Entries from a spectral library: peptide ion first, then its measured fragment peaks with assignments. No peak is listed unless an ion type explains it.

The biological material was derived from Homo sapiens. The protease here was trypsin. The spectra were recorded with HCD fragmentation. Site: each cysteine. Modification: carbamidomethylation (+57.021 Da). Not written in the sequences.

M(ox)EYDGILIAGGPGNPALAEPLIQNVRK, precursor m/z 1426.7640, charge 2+
mass_to_charge = 259.0759 rel_int = 0.065 ion = b2-18; mass_to_charge = 277.0869 rel_int = 0.209 ion = b2; mass_to_charge = 284.1972 rel_int = 0.083 ion = int GIL; mass_to_charge = 286.1407 rel_int = 0.070 ion = int DGI; mass_to_charge = 303.2149 rel_int = 0.201 ion = y2; mass_to_charge = 440.1510 rel_int = 0.204 ion = b3; mass_to_charge = 516.3326 rel_int = 0.182 ion = y4; mass_to_charge = 555.1788 rel_int = 0.190 ion = b4;
mass_to_charge = 594.1880 rel_int = 0.070 ion = b5-18; mass_to_charge = 612.1991 rel_int = 0.118 ion = b5; mass_to_charge = 644.3871 rel_int = 0.498 ion = y5; mass_to_charge = 661.2894 rel_int = 0.123 ion = b6-64; mass_to_charge = 697.2922 rel_int = 0.220 ion = a6; mass_to_charge = 725.2865 rel_int = 0.282 ion = b6; mass_to_charge = 757.4770 rel_int = 0.104 ion = y6; mass_to_charge = 774.3719 rel_int = 0.174 ion = b7-64;
mass_to_charge = 820.3562 rel_int = 0.095 ion = b7-18; mass_to_charge = 838.3697 rel_int = 0.314 ion = b7; mass_to_charge = 951.4662 rel_int = 0.172 ion = b8; mass_to_charge = 958.4886 rel_int = 0.077 ion = b9-64; mass_to_charge = 967.6095 rel_int = 1.000 ion = y8; mass_to_charge = 1008.0757 rel_int = 0.081 ion = y20^2+; mass_to_charge = 1022.4902 rel_int = 0.117 ion = b9; mass_to_charge = 1064.6204 rel_int = 0.171 ion = y21^2+;
mass_to_charge = 1096.6548 rel_int = 0.322 ion = y9; mass_to_charge = 1149.6740 rel_int = 0.533 ion = y23^2+; mass_to_charge = 1167.6941 rel_int = 0.304 ion = y10; mass_to_charge = 1280.7841 rel_int = 0.166 ion = y11; mass_to_charge = 1404.6431 rel_int = 0.067 ion = b14; mass_to_charge = 1417.7372 rel_int = 0.070 ion = parent-18^2+; mass_to_charge = 1418.2493 rel_int = 0.162 ion = parent-17^2+; mass_to_charge = 1448.8695 rel_int = 0.633 ion = y13;
mass_to_charge = 1716.9979 rel_int = 0.229 ion = y16; mass_to_charge = 1774.0117 rel_int = 0.186 ion = y17; mass_to_charge = 1831.0272 rel_int = 0.338 ion = y18; mass_to_charge = 1885.9363 rel_int = 0.068 ion = b19; mass_to_charge = 1902.0762 rel_int = 0.476 ion = y19
How sure: near certain, 99%

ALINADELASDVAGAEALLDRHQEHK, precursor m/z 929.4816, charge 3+
mass_to_charge = 110.0722 rel_int = 0.142 ion = imm H; mass_to_charge = 129.1032 rel_int = 0.165 ion = y1-18; mass_to_charge = 130.0871 rel_int = 0.141 ion = y1-17; mass_to_charge = 147.1138 rel_int = 0.155 ion = y1; mass_to_charge = 157.1346 rel_int = 0.706 ion = a2; mass_to_charge = 185.1296 rel_int = 1.000 ion = b2; mass_to_charge = 186.0883 rel_int = 0.216 ion = int NA; mass_to_charge = 228.1354 rel_int = 0.354 ion = int IN;
mass_to_charge = 284.1742 rel_int = 0.146 ion = y2; mass_to_charge = 298.2147 rel_int = 0.195 ion = b3; mass_to_charge = 299.1723 rel_int = 0.165 ion = int INA; mass_to_charge = 301.1155 rel_int = 0.101 ion = int NAD; mass_to_charge = 412.2564 rel_int = 0.106 ion = b4; mass_to_charge = 414.2000 rel_int = 0.109 ion = int INAD; mass_to_charge = 483.2953 rel_int = 0.137 ion = b5; mass_to_charge = 710.3396 rel_int = 0.093 ion = b7-17;
mass_to_charge = 787.9111 rel_int = 0.163 ion = y14^2+; mass_to_charge = 834.4421 rel_int = 0.199 ion = y6; mass_to_charge = 837.4495 rel_int = 0.231 ion = y15^2+; mass_to_charge = 894.9596 rel_int = 0.176 ion = y16^2+; mass_to_charge = 938.4753 rel_int = 0.588 ion = y17^2+; mass_to_charge = 965.4869 rel_int = 0.173 ion = y18-17^2+; mass_to_charge = 973.9935 rel_int = 0.869 ion = y18^2+; mass_to_charge = 1022.0261 rel_int = 0.142 ion = y19-17^2+;
mass_to_charge = 1030.5361 rel_int = 0.464 ion = y19^2+; mass_to_charge = 1031.0347 rel_int = 0.650 ion = y19^2+ M+1; mass_to_charge = 1086.0601 rel_int = 0.148 ion = y20-18^2+; mass_to_charge = 1095.0564 rel_int = 0.338 ion = y20^2+; mass_to_charge = 1095.5551 rel_int = 0.496 ion = y20^2+ M+1; mass_to_charge = 1152.5742 rel_int = 0.474 ion = y21^2+; mass_to_charge = 1188.0956 rel_int = 0.298 ion = y22^2+; mass_to_charge = 1236.6051 rel_int = 0.166 ion = y23-17^2+;
mass_to_charge = 1245.1227 rel_int = 0.368 ion = y23^2+; mass_to_charge = 1245.6143 rel_int = 0.669 ion = y23^2+ M+1
How sure: near certain, 99%

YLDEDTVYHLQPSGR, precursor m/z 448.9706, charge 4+
mass_to_charge = 101.0720 rel_int = 0.186 ion = imm Q; mass_to_charge = 102.0560 rel_int = 0.115 ion = imm E; mass_to_charge = 110.0723 rel_int = 0.405 ion = imm H; mass_to_charge = 136.0765 rel_int = 1.000 ion = imm Y; mass_to_charge = 173.1294 rel_int = 0.076 ion = int TV-28; mass_to_charge = 175.1201 rel_int = 0.070 ion = y1; mass_to_charge = 183.1139 rel_int = 0.074 ion = int TV-18; mass_to_charge = 201.1243 rel_int = 0.108 ion = int TV;
mass_to_charge = 208.6174 rel_int = 0.103 ion = y4^2+; mass_to_charge = 217.0830 rel_int = 0.142 ion = int DT; mass_to_charge = 223.1569 rel_int = 0.061 ion = int HL-28; mass_to_charge = 229.1194 rel_int = 0.085 ion = int LD; mass_to_charge = 232.1418 rel_int = 0.068 ion = y2; mass_to_charge = 245.0781 rel_int = 0.134 ion = int DE; mass_to_charge = 249.1612 rel_int = 0.405 ion = a2; mass_to_charge = 251.1512 rel_int = 0.111 ion = int HL;
mass_to_charge = 273.1359 rel_int = 0.095 ion = int YH-28; mass_to_charge = 277.1561 rel_int = 0.121 ion = b2; mass_to_charge = 301.1314 rel_int = 0.399 ion = int YH; mass_to_charge = 319.1739 rel_int = 0.104 ion = y3; mass_to_charge = 360.1053 rel_int = 0.068 ion = int DED; mass_to_charge = 392.1834 rel_int = 0.095 ion = b3; mass_to_charge = 397.7191 rel_int = 0.228 ion = y7^2+; mass_to_charge = 400.1994 rel_int = 0.096 ion = int VYH;
mass_to_charge = 414.2167 rel_int = 0.130 ion = int YHL; mass_to_charge = 416.2276 rel_int = 0.488 ion = y4; mass_to_charge = 479.2519 rel_int = 0.211 ion = y8^2+; mass_to_charge = 526.2711 rel_int = 0.069 ion = y5-18; mass_to_charge = 527.2601 rel_int = 0.100 ion = y5-17; mass_to_charge = 528.7849 rel_int = 0.052 ion = y9^2+; mass_to_charge = 544.2878 rel_int = 0.185 ion = y5; mass_to_charge = 657.3717 rel_int = 0.385 ion = y6;
mass_to_charge = 794.4305 rel_int = 0.063 ion = y7
How sure: near certain, 99%